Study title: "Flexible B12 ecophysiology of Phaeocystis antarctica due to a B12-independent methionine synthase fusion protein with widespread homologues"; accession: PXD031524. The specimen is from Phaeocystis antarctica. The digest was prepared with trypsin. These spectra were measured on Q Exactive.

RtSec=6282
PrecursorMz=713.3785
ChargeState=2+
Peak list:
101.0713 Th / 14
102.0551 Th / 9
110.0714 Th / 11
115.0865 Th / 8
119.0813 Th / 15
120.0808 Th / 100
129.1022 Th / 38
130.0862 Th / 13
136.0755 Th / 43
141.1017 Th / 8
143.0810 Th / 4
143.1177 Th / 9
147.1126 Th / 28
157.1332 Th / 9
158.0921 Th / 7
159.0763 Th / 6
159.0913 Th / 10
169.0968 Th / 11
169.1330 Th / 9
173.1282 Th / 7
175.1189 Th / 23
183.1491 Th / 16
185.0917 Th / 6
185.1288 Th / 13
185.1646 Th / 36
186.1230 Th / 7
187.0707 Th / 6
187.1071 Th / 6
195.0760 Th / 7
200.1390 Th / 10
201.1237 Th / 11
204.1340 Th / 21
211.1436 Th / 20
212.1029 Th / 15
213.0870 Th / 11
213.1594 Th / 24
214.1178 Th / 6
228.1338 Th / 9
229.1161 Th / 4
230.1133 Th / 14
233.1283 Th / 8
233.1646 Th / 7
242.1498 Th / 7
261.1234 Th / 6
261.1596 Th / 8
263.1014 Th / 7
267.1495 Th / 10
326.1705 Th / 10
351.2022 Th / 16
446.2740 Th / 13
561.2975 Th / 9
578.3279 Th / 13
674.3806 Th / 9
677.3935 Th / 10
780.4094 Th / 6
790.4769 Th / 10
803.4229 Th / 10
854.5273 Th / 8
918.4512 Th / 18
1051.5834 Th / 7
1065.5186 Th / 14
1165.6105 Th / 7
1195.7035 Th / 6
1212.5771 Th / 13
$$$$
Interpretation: YPNNFLVNLFGK
Reliability: 99%
PTMs: none; Molecular formula: C69H100N16O17; Share of listed intensity explained: 41%; Protein match: Translocon Sec61/SecY plug domain-containing protein (PANT1444_LOCUS4137, A0A7S0E7Q3); Measured neutral mass: 1424.742 Da; Order not fixed by the main ion series: Y1-P2, N4-F5, N8-L9
Peaks accounted for: {"y1": 147.11, "y2": 204.13, "y3": 351.20, "y5": 578.33, "y6": 677.39, "y7": 790.48, "y9": 1051.58, "b2": 261.12, "y1-H2O": 129.10, "y1-NH3": 130.09, "y2-H2O": 186.12, "y2-NH3": 187.11, "y4-H2O": 446.27, "y5-NH3": 561.30, "a2": 233.13, "immonium F": 120.08, "immonium Y": 136.08}